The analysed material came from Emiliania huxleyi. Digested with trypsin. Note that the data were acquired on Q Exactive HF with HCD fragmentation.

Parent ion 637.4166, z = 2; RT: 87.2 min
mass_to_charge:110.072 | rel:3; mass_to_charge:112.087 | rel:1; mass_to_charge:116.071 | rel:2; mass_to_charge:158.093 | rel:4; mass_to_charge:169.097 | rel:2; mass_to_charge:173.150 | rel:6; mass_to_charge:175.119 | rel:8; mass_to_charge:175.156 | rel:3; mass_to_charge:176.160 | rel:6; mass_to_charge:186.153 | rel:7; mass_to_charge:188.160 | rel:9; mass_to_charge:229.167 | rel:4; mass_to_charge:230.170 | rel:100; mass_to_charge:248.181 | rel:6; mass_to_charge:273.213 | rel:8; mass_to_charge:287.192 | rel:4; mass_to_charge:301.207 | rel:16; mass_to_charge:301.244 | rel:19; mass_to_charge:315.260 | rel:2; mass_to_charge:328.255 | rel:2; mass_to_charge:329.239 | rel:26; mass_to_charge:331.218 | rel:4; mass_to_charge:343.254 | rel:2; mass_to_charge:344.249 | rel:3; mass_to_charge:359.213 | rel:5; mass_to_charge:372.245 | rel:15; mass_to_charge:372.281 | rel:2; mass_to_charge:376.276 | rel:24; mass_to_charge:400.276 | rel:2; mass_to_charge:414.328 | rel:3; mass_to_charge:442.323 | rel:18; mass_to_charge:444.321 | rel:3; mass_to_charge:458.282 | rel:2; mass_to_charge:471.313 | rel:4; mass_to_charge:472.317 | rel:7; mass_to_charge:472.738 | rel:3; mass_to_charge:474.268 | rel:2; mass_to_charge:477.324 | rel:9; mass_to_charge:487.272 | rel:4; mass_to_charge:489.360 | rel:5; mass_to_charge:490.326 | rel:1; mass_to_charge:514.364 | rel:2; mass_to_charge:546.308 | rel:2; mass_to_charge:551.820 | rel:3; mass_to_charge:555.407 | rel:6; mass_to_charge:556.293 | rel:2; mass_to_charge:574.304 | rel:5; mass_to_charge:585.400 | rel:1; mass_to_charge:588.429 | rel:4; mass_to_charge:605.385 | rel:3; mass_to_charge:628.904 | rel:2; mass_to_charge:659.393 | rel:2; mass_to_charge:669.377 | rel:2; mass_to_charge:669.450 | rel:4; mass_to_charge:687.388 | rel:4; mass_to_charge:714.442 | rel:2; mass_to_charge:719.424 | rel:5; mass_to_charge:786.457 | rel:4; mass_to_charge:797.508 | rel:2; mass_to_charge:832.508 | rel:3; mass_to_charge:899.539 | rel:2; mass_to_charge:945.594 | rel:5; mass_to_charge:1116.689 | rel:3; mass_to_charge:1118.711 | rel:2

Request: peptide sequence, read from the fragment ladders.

The neutral mass calculated from the precursor m/z 637.4166 and charge 2+ is 1272.819 Da.

Here is the y series, read from the C-terminus and starting from water plus a proton (19.018):
y1 376.276: +357.258 = K(+229.16)
y2 477.324: +101.048 = T
y3 605.385: +128.061 = Q
y4 719.424: +114.039 = N
y5 832.508: +113.084 = L/I
y6 945.594: +113.086 = L/I
Final y -> MH+: 328.23 = V with the terminal +229.16

b ions, from the N-terminus, starting at a proton (1.007):
b1 329.239: +328.232 = V with the terminal +229.16
b2 442.323: +113.084 = L/I
b3 555.407: +113.084 = L/I
b4 669.450: +114.043 = N
b5 797.508: +128.058 = Q
Whole peptide (MH+, less water) minus the last b ion: 458.31 = a gap consistent with K(+229.16) + T

The matched peptide is [TMT6plex]-VLLNQTK[TMT6plex], calculated mass 1272.817 Da. These steps cannot tell L from I.

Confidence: 99%
Fragment matches:
m/z 230.170: cleaved tag
m/z 301.244: a1
m/z 329.239: b1
m/z 376.276: y1
m/z 414.328: a2
m/z 442.323: b2
m/z 477.324: y2
m/z 555.407: b3
m/z 605.385: y3
m/z 628.904: parent-NH3^2
m/z 669.450: b4
m/z 719.424: y4
m/z 797.508: b5
m/z 832.508: y5
m/z 945.594: y6